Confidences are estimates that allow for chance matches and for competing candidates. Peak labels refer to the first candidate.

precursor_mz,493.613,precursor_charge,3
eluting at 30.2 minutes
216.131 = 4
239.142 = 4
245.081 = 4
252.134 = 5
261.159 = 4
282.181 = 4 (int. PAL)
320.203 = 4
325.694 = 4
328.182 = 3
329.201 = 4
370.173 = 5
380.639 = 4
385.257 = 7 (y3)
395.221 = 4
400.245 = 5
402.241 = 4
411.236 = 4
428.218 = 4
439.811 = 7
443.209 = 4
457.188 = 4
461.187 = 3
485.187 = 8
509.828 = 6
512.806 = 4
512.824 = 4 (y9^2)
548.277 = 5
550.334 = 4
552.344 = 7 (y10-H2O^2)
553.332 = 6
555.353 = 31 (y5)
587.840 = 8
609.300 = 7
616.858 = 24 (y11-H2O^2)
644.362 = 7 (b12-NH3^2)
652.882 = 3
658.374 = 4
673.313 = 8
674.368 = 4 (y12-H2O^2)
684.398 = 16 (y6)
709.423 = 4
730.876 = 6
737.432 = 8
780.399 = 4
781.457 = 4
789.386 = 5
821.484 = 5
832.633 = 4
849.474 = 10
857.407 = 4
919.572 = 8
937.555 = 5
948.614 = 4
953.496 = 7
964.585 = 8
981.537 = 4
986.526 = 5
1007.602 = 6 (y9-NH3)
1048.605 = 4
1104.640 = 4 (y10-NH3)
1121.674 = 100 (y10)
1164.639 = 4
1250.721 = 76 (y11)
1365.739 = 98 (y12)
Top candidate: IDEPALREGLPLR, probability 0.95
Mods: none
Formula: C65H111N19O20
Share of listed intensity explained: 61%
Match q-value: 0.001
Precursor neutral mass: 1477.817 Da
Order not shown by the fragments: A5-R7, G9-L10, P11-R13

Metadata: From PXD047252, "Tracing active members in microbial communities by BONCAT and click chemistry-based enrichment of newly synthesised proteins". Species listed for the study: Saccharomyces cerevisiae and Escherichia coli str. K-12 substr. W3110. Sample conditions: extract: newly synthesised protein eluate (amino acid-blocked streptavidin beads). Digest: trypsin. The instrument was Bruker Daltonics timsTOF series.